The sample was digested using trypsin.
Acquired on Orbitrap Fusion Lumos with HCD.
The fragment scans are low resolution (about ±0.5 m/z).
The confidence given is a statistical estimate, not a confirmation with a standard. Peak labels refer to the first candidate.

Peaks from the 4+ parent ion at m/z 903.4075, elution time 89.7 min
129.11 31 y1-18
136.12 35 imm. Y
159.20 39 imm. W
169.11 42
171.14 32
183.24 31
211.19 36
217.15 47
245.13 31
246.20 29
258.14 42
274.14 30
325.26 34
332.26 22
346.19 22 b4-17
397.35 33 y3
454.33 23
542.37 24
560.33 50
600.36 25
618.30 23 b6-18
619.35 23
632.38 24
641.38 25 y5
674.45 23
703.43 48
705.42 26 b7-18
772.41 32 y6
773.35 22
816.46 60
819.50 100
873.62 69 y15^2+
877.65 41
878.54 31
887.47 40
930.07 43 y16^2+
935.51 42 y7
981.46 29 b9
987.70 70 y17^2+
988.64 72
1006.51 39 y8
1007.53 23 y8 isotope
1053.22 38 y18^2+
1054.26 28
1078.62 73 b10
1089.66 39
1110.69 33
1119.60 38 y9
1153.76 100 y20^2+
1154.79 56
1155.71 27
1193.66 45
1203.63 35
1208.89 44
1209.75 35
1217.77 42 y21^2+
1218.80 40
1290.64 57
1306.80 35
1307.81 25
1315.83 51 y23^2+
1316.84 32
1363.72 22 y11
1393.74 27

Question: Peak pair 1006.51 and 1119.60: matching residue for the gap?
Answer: The separation is 113.09, consistent with leucine or isoleucine (L/I) at residue mass 113.08.

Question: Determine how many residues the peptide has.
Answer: Residues: 32.

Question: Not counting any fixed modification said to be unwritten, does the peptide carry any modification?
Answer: No modifications to list.

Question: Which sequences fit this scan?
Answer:
1. SSTSSWSEEPVQSNMDISTGHMILAYMEDHLK (almost certain)

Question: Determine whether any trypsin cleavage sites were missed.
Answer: There are none.